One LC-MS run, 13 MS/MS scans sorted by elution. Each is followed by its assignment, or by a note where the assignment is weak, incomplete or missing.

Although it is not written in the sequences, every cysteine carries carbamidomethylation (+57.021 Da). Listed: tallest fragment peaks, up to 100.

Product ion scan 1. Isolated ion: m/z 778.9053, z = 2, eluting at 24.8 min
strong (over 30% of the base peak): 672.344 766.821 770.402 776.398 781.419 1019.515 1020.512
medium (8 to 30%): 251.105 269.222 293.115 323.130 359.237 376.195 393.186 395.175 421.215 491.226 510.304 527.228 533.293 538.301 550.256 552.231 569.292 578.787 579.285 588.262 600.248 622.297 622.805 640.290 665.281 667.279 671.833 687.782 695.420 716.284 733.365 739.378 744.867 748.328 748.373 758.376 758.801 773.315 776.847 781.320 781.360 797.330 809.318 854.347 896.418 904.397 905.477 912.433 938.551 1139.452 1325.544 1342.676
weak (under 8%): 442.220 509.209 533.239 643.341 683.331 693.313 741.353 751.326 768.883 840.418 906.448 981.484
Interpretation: TIVSHNSTSVGDALR, 99%
Chemical formula: C64H109N21O24
Monoisotopic mass: 1555.7954 Da
Matched peaks: 359.237 is y3; 510.304 is a5; 538.301 is b5; 578.787 is y11++; 579.285 is y11++ isotope; 622.297 is y12++; 671.833 is y13++; 683.331 is b14-NH3++; 739.378 is b7; 770.402 is precursor-NH3++; 840.418 is b8; 905.477 is y9; 1019.515 is y10; 1020.512 is y10 isotope; 1342.676 is y13

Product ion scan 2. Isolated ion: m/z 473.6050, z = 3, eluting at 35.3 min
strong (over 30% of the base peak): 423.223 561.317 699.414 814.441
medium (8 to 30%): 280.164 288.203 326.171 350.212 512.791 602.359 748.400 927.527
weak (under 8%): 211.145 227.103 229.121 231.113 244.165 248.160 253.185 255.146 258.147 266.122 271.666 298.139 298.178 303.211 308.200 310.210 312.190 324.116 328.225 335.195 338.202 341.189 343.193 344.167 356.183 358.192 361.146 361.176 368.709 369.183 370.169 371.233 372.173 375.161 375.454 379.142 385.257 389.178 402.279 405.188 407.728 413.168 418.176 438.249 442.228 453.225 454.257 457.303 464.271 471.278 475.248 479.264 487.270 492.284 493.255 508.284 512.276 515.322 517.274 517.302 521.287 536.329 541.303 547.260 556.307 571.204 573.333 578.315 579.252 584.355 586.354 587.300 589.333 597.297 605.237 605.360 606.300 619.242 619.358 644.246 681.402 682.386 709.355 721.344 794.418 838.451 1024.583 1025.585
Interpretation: SPLPPIDPEAVKR, 99%
Chemical formula: C64H107N17O19
Monoisotopic mass: 1417.7929 Da
Matched peaks: 211.145 is internal PL; 227.103 is internal PE; 280.164 is b3-H2O; 298.139 is internal PEA; 298.178 is b3; 303.211 is y2; 326.171 is internal PID; 350.212 is y6++; 385.257 is y3-NH3; 402.279 is y3; 407.728 is y7++; 413.168 is internal DPEA; 423.223 is internal PPID; 464.271 is y8++; 492.284 is b5; 512.791 is y9++; 561.317 is y10++; 584.355 is y5-H2O; 602.359 is y5; 605.360 is b6; 681.402 is y6-H2O; 682.386 is y6-NH3; 699.414 is y6; 814.441 is y7; 927.527 is y8; 1024.583 is y9; 1025.585 is y9 isotope

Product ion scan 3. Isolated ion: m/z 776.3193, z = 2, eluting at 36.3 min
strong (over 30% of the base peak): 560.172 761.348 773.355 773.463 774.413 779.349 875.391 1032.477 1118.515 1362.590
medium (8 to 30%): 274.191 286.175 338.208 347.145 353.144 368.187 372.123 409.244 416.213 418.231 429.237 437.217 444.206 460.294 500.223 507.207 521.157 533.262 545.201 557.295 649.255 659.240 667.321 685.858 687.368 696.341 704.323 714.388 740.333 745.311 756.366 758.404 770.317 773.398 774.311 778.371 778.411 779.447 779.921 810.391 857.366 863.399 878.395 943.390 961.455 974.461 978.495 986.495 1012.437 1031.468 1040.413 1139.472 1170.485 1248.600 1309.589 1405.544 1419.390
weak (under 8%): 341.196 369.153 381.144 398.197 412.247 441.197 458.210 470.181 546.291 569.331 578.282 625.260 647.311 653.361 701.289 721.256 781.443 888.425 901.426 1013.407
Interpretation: [+42.0106]-M[+15.9949]EDSGVNPMDSPSK, 99%
Chemical formula: C61H98N16O27S2
Monoisotopic mass: 1550.6229 Da
Matched peaks: 418.231 is y4; 521.157 is b4; 533.262 is y5; 560.172 is b5-H2O; 659.240 is b6-H2O; 761.348 is y7; 875.391 is y8; 974.461 is y9; 1031.468 is y10; 1118.515 is y11; 1362.590 is y13; 1405.544 is b13

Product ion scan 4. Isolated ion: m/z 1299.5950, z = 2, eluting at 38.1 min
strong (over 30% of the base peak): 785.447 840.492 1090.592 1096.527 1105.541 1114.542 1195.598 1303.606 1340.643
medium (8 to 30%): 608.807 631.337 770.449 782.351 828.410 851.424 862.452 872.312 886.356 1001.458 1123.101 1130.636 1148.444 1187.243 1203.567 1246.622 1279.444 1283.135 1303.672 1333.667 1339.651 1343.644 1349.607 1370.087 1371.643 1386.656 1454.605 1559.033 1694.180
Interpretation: EAEAESGGGGSGTDVVVASSGYGAQEVK, 60%; alternatively anything else, 40%
Matched peaks: 631.337 is y6; 851.424 is y8; 1096.527 is y11; 1195.598 is y12

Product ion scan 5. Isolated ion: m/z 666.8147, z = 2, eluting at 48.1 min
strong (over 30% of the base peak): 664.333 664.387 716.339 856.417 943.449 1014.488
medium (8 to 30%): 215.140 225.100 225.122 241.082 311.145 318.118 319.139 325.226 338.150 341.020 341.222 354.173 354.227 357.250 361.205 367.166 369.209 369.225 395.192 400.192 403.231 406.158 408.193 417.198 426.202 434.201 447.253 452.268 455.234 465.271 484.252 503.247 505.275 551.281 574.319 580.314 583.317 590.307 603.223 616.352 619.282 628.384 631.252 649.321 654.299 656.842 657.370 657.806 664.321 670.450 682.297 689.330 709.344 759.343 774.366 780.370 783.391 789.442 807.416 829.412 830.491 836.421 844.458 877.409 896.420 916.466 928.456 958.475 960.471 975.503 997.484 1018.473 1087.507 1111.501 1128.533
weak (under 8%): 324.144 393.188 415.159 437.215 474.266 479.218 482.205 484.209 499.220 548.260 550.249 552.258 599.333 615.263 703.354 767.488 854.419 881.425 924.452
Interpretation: GFNASFEELYR, 99%
Chemical formula: C61H85N15O19
Monoisotopic mass: 1331.6146 Da
Matched peaks: 319.139 is b3; 406.158 is internal FEE; 580.314 is y4; 657.806 is precursor-H2O++; 709.344 is y5; 856.417 is y6; 943.449 is y7; 1014.488 is y8; 1111.501 is y9-NH3; 1128.533 is y9

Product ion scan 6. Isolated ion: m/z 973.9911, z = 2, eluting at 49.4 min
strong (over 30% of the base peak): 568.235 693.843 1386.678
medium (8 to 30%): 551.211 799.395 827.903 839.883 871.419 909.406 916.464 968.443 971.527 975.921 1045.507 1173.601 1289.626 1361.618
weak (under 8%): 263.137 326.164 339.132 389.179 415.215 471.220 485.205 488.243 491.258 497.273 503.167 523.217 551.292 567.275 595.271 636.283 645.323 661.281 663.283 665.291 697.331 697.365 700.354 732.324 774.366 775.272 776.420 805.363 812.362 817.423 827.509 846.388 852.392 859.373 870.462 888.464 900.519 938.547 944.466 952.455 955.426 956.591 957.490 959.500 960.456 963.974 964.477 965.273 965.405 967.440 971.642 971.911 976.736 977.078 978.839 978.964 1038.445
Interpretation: LAETMDLPIISTDDREK, 90%
Chemical formula: C82H139N21O31S
Monoisotopic mass: 1945.9667 Da
Matched peaks: 415.215 is b4; 661.281 is b6; 774.366 is b7; 827.903 is b15-NH3++; 871.419 is b8; 1173.601 is y10

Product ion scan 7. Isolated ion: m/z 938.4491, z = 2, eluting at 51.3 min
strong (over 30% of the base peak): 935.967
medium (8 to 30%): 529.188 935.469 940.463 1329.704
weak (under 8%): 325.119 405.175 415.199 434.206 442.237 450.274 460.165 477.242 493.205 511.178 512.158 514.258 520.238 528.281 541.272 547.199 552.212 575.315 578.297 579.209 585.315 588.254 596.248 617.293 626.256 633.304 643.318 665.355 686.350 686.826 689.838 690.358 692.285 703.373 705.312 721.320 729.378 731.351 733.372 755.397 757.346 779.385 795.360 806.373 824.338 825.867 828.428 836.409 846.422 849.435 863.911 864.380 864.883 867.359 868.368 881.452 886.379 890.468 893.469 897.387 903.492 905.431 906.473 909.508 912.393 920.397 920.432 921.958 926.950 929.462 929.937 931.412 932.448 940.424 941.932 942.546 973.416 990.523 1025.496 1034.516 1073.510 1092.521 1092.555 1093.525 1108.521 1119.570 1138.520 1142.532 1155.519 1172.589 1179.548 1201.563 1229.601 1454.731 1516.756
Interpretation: GEEGSSPLESSLQDVVSR, 90%
Chemical formula: C76H126N22O33
Monoisotopic mass: 1874.8858 Da
Matched peaks: 460.165 is b5; 529.188 is b6-H2O; 547.199 is b6; 575.315 is y5; 665.355 is y12++; 686.350 is y6-NH3; 703.373 is y6; 757.346 is b8; 836.409 is y16-H2O++; 868.368 is b9-H2O; 886.379 is b9; 903.492 is y8; 929.937 is precursor-NH3++; 973.416 is b10; 990.523 is y9; 1119.570 is y10; 1155.519 is b12-H2O; 1329.704 is y12

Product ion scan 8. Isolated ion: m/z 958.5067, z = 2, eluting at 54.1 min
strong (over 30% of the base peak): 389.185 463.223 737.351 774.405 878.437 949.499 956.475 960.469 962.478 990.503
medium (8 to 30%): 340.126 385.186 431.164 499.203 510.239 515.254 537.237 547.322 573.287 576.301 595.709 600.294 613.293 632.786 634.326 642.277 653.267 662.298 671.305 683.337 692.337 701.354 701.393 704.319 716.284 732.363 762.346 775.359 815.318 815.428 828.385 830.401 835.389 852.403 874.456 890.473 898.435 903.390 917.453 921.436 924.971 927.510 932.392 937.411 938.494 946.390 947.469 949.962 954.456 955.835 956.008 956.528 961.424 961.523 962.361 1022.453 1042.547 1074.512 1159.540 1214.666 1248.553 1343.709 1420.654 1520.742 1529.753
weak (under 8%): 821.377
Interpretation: EISKDQILDQLGLGGSSR, 90%
Chemical formula: C80H138N24O30
Monoisotopic mass: 1915.0011 Da
Matched peaks: 389.185 is y4-NH3; 463.223 is y5; 573.287 is b5; 576.301 is y6; 683.337 is b6-H2O; 701.354 is b6; 927.510 is b8; 949.499 is precursor-H2O++; 1042.547 is b9; 1343.709 is y13

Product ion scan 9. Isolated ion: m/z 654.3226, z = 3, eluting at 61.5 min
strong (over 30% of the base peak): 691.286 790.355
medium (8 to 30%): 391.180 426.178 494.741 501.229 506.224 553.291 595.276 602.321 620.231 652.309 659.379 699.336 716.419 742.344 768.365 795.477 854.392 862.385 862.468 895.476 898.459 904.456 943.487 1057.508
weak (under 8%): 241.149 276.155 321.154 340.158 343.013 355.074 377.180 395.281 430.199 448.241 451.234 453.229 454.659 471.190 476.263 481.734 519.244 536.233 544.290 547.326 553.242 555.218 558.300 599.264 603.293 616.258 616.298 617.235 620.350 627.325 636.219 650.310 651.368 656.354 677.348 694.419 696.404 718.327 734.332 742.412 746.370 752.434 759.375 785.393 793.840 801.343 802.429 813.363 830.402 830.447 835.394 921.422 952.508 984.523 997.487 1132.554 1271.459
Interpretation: YLDNPLNIDLVGDQDEK, 99%
Chemical formula: C85H133N21O32
Monoisotopic mass: 1959.9426 Da
Matched peaks: 276.155 is y2; 391.180 is y3; 501.229 is y4-H2O; 506.224 is b4; 519.244 is y4; 616.258 is y5-H2O; 617.235 is y5-NH3; 691.286 is y6; 699.336 is b6-NH3; 785.393 is y14++; 790.355 is y7; 830.402 is b7; 943.487 is b8

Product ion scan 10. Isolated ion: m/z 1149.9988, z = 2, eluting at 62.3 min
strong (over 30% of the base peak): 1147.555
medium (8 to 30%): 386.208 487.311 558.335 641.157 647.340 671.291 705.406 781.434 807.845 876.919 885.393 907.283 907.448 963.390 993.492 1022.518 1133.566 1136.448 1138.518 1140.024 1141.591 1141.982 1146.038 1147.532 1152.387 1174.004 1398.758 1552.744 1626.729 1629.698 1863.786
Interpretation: SPIDEEYEEEEDEFAQLAR, 60%; alternatively anything else, 40%
Matched peaks: 558.335 is y5; 671.291 is b6; 705.406 is y6; 963.390 is b8

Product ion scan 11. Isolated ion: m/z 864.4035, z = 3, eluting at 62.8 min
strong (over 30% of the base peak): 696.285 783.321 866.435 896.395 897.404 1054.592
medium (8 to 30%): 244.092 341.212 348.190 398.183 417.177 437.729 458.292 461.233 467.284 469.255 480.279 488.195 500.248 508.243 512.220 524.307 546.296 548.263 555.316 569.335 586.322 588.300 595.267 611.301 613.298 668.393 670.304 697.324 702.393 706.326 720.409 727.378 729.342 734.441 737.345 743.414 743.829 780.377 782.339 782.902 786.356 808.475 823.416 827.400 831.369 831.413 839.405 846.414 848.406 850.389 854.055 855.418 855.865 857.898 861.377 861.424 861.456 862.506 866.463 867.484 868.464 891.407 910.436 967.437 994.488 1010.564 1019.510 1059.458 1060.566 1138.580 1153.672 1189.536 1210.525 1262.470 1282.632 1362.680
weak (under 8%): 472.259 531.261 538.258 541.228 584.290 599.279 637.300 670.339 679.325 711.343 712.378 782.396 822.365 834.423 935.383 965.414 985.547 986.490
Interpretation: VNPWNVEATGEALNEALSM[+15.9949]SDAEK, 90%
Chemical formula: C109H171N29O42S
Monoisotopic mass: 2590.1857 Da
Protein match: Probable alpha,alpha-trehalose-phosphate synthase [UDP-forming] 7 (TPS7, Q9LMI0)
Matched peaks: 611.301 is b5; 696.285 is y6; 782.339 is y15-NH3++; 783.321 is y7; 822.365 is b7-NH3; 839.405 is b7; 896.395 is y8; 910.436 is b8; 967.437 is y9; 1189.536 is y22++; 1210.525 is y11

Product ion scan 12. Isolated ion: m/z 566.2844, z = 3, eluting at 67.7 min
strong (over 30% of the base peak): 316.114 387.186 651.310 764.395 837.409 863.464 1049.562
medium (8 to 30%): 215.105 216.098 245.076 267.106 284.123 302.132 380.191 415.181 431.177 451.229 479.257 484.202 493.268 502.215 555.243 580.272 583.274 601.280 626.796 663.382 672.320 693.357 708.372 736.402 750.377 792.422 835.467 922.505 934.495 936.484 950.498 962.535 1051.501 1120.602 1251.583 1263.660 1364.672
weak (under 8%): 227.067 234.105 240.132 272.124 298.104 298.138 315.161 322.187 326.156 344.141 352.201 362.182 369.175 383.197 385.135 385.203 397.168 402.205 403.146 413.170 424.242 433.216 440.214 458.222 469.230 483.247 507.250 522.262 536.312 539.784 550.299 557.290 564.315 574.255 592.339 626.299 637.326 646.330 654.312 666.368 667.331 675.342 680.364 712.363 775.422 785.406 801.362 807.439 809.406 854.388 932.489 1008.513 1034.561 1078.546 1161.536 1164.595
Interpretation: AEDVSVAEAIHEIVASG, 99%
Chemical formula: C72H117N19O28
Monoisotopic mass: 1695.8315 Da
Protein match: Coatomer subunit gamma (At4g34450, Q0WW26)
Matched peaks: 216.098 is y3-H2O; 234.105 is y3; 272.124 is internal AEA; 284.123 is internal DVS-H2O; 298.104 is b3-H2O; 302.132 is internal DVS; 316.114 is b3; 322.187 is internal AIH; 362.182 is internal IHE-H2O; 380.191 is internal IHE; 387.186 is a4; 397.168 is b4-H2O; 415.181 is b4; 431.177 is internal EDVS; 451.229 is internal EAIH; 479.257 is internal HEIV; 484.202 is b5-H2O; 502.215 is b5; 539.784 is y11-H2O++; 557.290 is y6-H2O; 583.274 is b6-H2O; 601.280 is b6; 626.299 is b12++; 626.796 is b12++ isotope; 654.312 is b7-H2O; 672.320 is b7; 712.363 is y7; 801.362 is b8; 807.439 is y8-H2O; 854.388 is b9-H2O; 1078.546 is y11-H2O; 1251.583 is b12; 1364.672 is b13

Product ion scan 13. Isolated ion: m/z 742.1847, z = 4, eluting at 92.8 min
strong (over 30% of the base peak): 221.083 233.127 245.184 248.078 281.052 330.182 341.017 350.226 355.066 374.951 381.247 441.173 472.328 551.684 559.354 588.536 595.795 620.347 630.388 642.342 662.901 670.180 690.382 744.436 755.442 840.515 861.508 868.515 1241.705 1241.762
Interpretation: TSSPLGVLLIVFESRPDALVQIASLAIR, 30%; alternatively TSSPIGVLLIVFESRPDALVQIASLAIR, 30%; alternatively anything else, 40%
These differ only by I and L, which have the same mass.
Matched peaks for the leading candidate: 472.328 is y4; 559.354 is y5; 630.388 is y6; 642.342 is b7; 755.442 is b8; 840.515 is a9; 868.515 is b9

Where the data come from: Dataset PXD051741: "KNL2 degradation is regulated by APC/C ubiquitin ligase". The sample comes from Arabidopsis thaliana. Experimental condition: extract: IgG bead affinity purification, in-gel tryptic digest. The digestion used trypsin. The measurements were made on maXis.